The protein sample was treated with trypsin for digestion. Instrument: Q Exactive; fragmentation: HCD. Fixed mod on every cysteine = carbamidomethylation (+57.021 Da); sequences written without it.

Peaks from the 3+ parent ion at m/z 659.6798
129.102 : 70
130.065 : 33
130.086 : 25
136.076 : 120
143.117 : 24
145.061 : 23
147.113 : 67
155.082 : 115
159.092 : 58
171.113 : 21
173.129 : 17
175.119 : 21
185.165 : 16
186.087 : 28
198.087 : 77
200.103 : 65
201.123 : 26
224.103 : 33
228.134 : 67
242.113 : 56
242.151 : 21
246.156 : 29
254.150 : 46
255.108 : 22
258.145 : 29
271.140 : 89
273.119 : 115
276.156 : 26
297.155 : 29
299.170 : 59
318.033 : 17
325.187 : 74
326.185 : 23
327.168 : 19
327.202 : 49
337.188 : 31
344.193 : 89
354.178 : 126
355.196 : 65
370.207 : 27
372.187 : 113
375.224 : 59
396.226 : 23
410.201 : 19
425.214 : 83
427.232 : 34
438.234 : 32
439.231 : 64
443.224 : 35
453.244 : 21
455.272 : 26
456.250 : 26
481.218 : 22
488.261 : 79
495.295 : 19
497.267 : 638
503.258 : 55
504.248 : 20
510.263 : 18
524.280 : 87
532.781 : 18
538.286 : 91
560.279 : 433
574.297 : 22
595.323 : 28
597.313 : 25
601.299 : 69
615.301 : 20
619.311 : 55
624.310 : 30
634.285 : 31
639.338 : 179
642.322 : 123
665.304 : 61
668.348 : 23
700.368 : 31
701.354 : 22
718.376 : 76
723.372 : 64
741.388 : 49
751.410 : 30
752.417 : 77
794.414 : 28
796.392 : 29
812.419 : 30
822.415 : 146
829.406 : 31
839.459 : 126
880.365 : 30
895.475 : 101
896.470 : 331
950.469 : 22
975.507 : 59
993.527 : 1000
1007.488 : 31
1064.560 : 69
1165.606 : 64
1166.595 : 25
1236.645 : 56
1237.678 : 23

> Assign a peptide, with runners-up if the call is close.
* GSAGVAQAVATAPGSITYVEK | 0.99

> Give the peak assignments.
129.10: y1-H2O
130.09: y1-NH3
136.08: Y immonium
143.12: internal-VA-CO
145.06: b2
147.11: y1
155.08: internal-PG
171.11: internal-VA
173.13: internal-SI-CO
198.09: b3-H2O
200.10: internal-AQ
201.12: internal-SI
224.10: internal-PGS-H2O
228.13: internal-AGV
242.11: internal-PGS
242.15: internal-AVA
255.11: b4-H2O
258.15: y2-H2O
271.14: internal-AQA
273.12: b4
276.16: y2
299.17: internal-VAQ
327.17: internal-TAPG
344.19: a5
354.18: b5-H2O
355.20: internal-PGSI
370.21: internal-VAQA
372.19: b5
375.22: y3
425.21: b6-H2O
443.22: b6
488.26: y9-H2O 2+
497.27: y9 2+
532.78: y10 2+
538.29: y4
574.30: y11-H2O 2+
619.31: internal-PGSITY
624.31: b8-H2O
639.34: y5
642.32: b8
723.37: b9-H2O
741.39: b9
752.42: y6
794.41: b10-H2O
812.42: b10
822.42: y7-NH3
839.46: y7
896.47: y8
975.51: y9-H2O
993.53: y9
1064.56: y10
1165.61: y11
1236.65: y12

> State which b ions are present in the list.
b2, b4, b5, b6, b8, b9 and b10.

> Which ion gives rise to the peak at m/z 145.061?
m/z 145.061, ion b2, the first 2 residues (GS), charge 1+.

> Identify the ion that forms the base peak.
That peak, m/z 993.527, is y9: the last 9 residues (PGSITYVEK), charge 1+.